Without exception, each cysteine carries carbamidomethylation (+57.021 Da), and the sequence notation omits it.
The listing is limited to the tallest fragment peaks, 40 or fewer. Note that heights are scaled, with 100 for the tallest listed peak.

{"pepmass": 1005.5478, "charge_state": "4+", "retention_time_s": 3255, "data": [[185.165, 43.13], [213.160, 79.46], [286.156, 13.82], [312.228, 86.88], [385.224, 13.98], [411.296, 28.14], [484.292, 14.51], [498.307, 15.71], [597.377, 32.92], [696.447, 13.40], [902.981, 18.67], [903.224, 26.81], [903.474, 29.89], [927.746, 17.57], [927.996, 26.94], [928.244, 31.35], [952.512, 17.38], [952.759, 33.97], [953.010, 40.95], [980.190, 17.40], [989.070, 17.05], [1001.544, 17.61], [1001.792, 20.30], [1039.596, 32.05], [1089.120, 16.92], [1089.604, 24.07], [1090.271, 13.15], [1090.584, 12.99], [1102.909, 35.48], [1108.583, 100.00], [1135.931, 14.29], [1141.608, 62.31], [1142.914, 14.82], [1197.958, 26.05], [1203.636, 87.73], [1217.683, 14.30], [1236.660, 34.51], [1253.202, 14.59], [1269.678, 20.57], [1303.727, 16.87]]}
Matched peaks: 185.17 a2+ | 213.16 b2+ | 286.16 internal-VW | 312.23 b3+ | 385.22 internal-VVW | 411.30 b4+ | 484.29 internal-VVVW | 597.38 b5+ | 696.45 b6+ | 927.75 y34++++ | 928.00 y34++++ isotope | 928.24 y34++++ 2nd isotope | 952.51 y35++++ | 952.76 y35++++ isotope | 953.01 y35++++ 2nd isotope | 989.07 y18++ | 1039.60 y19++ | 1089.12 y20++ | 1108.58 y31+++ | 1141.61 y32+++ | 1203.64 y33+++ | 1217.68 y22++ | 1236.66 y34+++ | 1253.20 y23++ | 1269.68 y35+++ | 1303.73 y24++
Sequence: IVVVWVGTNNHGHTAEQVTGGIKAIVQLVNERQPQAR (fairly confident)
Molecular formula: C176H288N56O52
Calculated mass: 4018.1613 Da
Share of listed intensity explained: 76%
Bond coverage: 11 of 36

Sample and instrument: In terms of species, the sample is from Homo sapiens. Digestion was done with trypsin. Fragmentation | HCD.